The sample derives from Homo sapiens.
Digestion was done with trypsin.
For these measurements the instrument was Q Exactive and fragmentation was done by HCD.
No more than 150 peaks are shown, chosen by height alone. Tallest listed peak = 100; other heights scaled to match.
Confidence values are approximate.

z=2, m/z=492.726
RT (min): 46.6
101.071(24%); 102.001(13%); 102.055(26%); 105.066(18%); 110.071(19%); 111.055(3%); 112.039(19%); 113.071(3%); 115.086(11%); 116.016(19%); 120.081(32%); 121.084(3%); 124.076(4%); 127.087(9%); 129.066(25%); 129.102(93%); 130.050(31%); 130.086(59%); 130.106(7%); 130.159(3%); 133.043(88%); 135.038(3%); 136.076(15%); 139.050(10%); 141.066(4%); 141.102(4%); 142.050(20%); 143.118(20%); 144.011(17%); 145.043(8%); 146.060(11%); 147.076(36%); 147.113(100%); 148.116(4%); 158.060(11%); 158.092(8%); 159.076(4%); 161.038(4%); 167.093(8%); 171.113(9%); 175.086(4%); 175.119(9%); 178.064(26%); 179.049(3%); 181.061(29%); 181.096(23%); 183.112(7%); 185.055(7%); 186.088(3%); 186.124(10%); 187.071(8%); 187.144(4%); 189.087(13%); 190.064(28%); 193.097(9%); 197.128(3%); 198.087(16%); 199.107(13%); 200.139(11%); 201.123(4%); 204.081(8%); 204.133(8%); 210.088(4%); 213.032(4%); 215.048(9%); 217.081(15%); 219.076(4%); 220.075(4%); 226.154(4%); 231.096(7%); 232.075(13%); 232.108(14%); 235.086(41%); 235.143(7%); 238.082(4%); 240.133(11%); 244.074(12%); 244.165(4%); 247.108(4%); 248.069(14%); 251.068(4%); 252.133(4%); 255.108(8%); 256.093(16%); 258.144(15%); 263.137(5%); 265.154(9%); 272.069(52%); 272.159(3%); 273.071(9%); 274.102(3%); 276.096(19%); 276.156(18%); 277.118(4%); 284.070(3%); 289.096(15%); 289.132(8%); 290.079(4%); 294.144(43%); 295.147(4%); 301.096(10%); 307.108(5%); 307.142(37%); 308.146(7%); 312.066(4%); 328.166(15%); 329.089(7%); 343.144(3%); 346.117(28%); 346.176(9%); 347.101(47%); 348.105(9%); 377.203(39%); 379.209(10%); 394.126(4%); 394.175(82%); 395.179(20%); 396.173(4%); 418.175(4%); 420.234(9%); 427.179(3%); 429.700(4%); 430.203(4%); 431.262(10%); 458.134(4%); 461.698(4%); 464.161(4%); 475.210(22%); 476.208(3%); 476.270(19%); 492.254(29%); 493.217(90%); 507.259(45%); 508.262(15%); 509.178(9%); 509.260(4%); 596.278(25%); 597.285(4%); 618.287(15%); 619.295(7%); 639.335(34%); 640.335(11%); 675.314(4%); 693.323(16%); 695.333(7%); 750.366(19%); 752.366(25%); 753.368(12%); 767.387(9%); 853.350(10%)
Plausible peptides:
- (cam)-C(cam)QYVTEK, more likely than not
Annotated peaks: imm. Q 101.07; imm. E 102.06; y(1)-H2O 129.10; y(1)-NH3 130.09; y(1)-H2O M+1 130.11; imm. C(cam) 133.04; imm. Y 136.08; y(1) 147.11; y(1) M+1 148.12; a(1) 190.06; y(2)-H2O 258.14; y(2) 276.16; b(2)-NH3 329.09; b(2) 346.12; y(3) 377.20; y(4) 476.27; b(3) 509.18; y(5) 639.34; y(5) M+1 640.34; y(6)-NH3 750.37; y(6) 767.39